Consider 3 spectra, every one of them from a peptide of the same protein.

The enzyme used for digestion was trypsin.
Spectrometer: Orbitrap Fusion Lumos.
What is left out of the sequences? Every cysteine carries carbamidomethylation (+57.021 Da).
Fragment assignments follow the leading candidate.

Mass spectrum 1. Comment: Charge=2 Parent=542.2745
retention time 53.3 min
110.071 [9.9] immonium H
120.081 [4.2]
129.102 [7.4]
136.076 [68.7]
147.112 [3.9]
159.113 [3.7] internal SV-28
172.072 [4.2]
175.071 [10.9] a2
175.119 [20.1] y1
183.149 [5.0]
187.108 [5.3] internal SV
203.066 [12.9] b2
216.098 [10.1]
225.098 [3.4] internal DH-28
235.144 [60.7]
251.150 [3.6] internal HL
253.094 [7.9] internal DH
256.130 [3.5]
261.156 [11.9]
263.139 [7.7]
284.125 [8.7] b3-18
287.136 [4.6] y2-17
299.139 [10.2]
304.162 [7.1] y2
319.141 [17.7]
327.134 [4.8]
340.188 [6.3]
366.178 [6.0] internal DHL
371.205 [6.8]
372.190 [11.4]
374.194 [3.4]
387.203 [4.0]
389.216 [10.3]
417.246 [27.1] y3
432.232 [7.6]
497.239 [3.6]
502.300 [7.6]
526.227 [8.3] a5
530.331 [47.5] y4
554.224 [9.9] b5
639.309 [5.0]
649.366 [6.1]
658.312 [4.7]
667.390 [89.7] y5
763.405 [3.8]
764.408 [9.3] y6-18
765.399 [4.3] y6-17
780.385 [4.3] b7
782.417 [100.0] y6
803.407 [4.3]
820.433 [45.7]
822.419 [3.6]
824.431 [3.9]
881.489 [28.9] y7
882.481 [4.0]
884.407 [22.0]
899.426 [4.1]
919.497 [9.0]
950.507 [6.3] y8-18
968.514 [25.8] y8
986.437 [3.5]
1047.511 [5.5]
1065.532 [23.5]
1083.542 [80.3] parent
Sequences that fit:
* DSVDHLLER (confidence 0.99)
Probably mixed in: YVGNFIQNK/2 at m/z 541.78, with y1 147.112, y2 261.156, b2 263.139, y3 389.216, y4 502.300, y5 649.366, y7 820.433, b7 822.419, y8 919.497

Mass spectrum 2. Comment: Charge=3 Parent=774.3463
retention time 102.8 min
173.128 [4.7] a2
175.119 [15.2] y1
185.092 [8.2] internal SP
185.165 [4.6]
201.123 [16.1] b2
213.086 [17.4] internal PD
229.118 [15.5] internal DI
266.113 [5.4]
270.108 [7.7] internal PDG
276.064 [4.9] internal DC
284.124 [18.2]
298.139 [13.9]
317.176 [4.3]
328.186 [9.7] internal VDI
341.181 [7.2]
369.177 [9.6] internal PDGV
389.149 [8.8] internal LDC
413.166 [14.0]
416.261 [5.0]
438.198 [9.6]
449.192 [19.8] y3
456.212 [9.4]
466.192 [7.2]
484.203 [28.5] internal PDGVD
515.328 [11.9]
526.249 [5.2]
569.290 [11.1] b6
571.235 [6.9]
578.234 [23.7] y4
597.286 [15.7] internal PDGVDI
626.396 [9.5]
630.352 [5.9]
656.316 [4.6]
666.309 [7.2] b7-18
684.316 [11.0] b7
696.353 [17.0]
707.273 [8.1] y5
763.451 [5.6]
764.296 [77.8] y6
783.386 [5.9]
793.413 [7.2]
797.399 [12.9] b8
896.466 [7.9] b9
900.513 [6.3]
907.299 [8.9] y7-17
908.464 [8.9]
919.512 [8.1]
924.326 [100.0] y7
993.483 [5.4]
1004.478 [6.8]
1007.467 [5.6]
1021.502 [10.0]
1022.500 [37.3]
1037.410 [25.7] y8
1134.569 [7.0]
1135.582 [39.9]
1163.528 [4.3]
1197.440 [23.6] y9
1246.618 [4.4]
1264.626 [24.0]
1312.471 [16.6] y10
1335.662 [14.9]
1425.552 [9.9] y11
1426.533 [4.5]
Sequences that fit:
* ISPDGVDIVLDCLCGEECNR (confidence 0.99)

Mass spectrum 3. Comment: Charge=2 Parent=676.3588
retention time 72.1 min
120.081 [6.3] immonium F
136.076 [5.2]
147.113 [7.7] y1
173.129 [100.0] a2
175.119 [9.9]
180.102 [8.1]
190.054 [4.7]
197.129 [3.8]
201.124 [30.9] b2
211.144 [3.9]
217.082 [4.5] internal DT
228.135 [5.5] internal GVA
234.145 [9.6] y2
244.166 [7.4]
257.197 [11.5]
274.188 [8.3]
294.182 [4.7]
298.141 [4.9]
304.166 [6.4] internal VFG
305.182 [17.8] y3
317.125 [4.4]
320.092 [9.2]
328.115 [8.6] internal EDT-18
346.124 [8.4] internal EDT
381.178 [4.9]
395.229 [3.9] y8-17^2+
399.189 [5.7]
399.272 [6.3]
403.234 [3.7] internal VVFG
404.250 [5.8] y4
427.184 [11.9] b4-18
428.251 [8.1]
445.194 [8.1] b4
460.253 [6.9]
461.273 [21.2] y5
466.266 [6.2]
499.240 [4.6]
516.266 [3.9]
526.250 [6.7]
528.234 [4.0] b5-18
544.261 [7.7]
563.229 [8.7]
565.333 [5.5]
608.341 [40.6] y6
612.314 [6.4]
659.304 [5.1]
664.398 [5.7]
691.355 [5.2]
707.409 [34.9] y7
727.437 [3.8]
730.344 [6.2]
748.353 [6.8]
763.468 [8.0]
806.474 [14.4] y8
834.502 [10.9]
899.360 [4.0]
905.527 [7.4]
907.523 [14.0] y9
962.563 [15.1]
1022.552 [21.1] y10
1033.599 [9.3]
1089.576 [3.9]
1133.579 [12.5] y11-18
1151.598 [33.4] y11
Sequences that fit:
* TVEDTVVFGVASK (confidence 0.99)
Probably mixed in: GDM(ox)AGAAVVVATFK/2 at m/z 676.85, with y2 294.182, b3 320.092, y4 466.266, y5 565.333, y7 763.468, y10 962.563, y11 1033.599

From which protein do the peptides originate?
Enoyl reductase (ER) domain-containing protein (g.38487, A0A1B6H4T7, Cuerna arida).

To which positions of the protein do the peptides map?
TVEDTVVFGVASK (49-61), DSVDHLLER (69-77), ISPDGVDIVLDCLCGEECNR (88-107).

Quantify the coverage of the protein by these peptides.
15% (42 of 278 residues).